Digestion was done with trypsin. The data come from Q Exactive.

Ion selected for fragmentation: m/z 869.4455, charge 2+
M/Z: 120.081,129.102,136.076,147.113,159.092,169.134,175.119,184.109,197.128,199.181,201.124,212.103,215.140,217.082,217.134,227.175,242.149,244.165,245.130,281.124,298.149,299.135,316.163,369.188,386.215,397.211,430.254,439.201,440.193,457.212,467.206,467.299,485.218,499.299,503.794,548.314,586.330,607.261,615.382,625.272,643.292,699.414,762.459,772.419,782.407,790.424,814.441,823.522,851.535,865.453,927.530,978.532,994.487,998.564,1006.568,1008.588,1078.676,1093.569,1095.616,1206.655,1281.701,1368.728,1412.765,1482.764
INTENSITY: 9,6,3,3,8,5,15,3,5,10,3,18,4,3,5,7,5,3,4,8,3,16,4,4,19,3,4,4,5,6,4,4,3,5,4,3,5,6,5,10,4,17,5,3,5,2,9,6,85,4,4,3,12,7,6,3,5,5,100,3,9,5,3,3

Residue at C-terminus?
The residue is arginine (R).

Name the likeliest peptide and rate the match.
GTPNSWPAIDLSLPGGR (firm, 99%)

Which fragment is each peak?
W immonium = 159.092; y1 = 175.119; internal PN-CO = 184.109; internal LS = 201.124; internal PN = 212.103; internal PNS-H2O = 281.124; internal PNS = 299.135; y4-NH3 = 369.188; y4 = 386.215; internal PAID = 397.211; internal PNSW = 485.218; y5 = 499.299; y11++ = 548.314; y6 = 586.330; b6-H2O = 625.272; b6 = 643.292; y7 = 699.414; y15++ = 790.424; y8 = 814.441; y9 = 927.530; y10 = 998.564; y11 = 1095.616; y12 = 1281.701; y13 = 1368.728; y14 = 1482.764

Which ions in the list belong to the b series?
b6.

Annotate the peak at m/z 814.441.
At m/z 814.441 the ion is y8, which denotes the last 8 residues (DLSLPGGR), charge 1+.

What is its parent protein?
Polysaccharide biosynthesis protein GumN (A6E75_06370, A0A2T9Q8G2), residues 16 to 32; number of other genes with the same peptide: 1.

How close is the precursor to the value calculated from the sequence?
m/z (calc) = 869.4496; error = -4.7 ppm.